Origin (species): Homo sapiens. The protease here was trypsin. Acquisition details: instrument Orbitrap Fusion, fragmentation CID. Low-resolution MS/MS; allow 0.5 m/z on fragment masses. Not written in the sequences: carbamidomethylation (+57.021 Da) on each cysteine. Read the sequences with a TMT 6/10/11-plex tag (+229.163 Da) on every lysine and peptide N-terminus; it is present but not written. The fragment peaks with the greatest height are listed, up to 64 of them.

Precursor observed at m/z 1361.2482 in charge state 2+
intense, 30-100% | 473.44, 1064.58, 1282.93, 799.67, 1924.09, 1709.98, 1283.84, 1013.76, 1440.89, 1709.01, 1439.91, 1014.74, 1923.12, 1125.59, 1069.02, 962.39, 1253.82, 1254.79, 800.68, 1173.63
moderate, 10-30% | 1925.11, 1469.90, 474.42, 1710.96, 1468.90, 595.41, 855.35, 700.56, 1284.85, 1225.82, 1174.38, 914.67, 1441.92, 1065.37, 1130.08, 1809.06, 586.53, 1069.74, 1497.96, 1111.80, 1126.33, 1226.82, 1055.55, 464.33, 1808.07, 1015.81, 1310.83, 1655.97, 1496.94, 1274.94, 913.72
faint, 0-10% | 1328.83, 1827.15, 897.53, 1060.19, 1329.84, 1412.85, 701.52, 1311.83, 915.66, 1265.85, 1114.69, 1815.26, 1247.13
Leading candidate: FSMPGFKGEGPDVDVNLPK
Conf.: 99%
Alternatives: none
Explained intensity: 67%
Organism: Homo sapiens
Precursor neutral mass: 2720.482 Da
Fragment assignments: 473.44 y2, 1064.58 y16^2, 1282.93 y10, 799.67 y5, 1283.84 y10 isotope, 1013.76 y7, 1440.89 b9 isotope, 1709.01 b12, 1439.91 b9, 1014.74 y7 isotope, 1923.12 b14, 962.39 b14^2, 1253.82 b7, 1254.79 b7 isotope, 800.68 y5 isotope, 1173.63 y18^2 or b18^2, 474.42 y2 isotope, 1468.90 y12, 595.41 b3, 700.56 y4, 1225.82 y9, 914.67 y6, 1130.08 y17^2, 1809.06 y13-17, 586.53 y3, 1111.80 y8-17, 1226.82 y9 isotope, 464.33 b2, 1808.07 b13, 1310.83 b8, 1496.94 b10, 913.72 y13^2, 701.52 y4 isotope, 1311.83 b8 isotope, 915.66 y6 isotope, 1265.85 y10-17